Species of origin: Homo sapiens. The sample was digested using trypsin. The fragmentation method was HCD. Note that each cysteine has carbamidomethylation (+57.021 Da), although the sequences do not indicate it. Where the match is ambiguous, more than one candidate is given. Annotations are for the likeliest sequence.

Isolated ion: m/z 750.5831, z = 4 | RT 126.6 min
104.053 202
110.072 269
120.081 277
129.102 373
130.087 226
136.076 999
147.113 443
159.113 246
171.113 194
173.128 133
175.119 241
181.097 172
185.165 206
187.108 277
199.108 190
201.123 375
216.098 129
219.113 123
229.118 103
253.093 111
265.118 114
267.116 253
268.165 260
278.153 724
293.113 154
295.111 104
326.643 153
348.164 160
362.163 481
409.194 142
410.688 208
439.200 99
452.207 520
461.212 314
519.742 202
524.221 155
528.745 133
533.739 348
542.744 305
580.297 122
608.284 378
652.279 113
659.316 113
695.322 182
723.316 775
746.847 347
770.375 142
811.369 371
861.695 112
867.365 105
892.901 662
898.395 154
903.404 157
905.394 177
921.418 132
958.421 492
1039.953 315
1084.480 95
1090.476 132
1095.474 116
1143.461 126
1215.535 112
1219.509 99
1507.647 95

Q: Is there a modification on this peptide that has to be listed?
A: Yes. The peptide carries the following: deamidation on N1.

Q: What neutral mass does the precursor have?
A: That works out to 2998.303 Da: (m/z − 1.00728) × 4.

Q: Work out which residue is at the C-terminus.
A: Lysine, K.

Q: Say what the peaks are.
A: {"imm. M": 104.053, "imm. H": 110.072, "imm. F": 120.081, "y1-H2O": 129.102, "y1-NH3": 130.087, "imm. Y": 136.076, "y1": 147.113, "internal-PT-CO": 171.113, "internal-PT-H2O": 181.097, "internal-PT": 199.108, "b2": 253.093, "internal-TY": 265.118, "internal-YM-CO": 267.116, "y2": 278.153, "internal-YE": 293.113, "internal-YM": 295.111, "b6^2+": 326.643, "b7^2+": 362.163, "b3": 409.194, "b8^2+": 410.688, "internal-FQY": 439.200, "b9-H2O^2+": 452.207, "b9^2+": 461.212, "b4": 524.221, "b10-H2O^2+": 533.739, "b10^2+": 542.744, "b6": 652.279, "a7": 695.322, "b7": 723.316, "y12^2+": 746.847, "y13^2+": 811.369, "y14^2+": 892.901, "y8": 898.395, "b9-H2O": 903.404, "b9": 921.418, "y15^2+": 958.421, "y16^2+": 1039.953, "b10": 1084.480, "y17^2+": 1090.476}

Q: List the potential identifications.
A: N(+0.98)HRDAGAPTYMYEFQYRPSFSSDMK
Chance of being right: 0.99

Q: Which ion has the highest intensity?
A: The m/z 136.076 peak is imm. Y, meaning the immonium ion of tyrosine.

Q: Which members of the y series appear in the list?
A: y1, y2, y8, y12, y13, y14, y15, y16 and y17.

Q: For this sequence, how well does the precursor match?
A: Theoretical m/z = 750.5826, thus error = +0.6 ppm.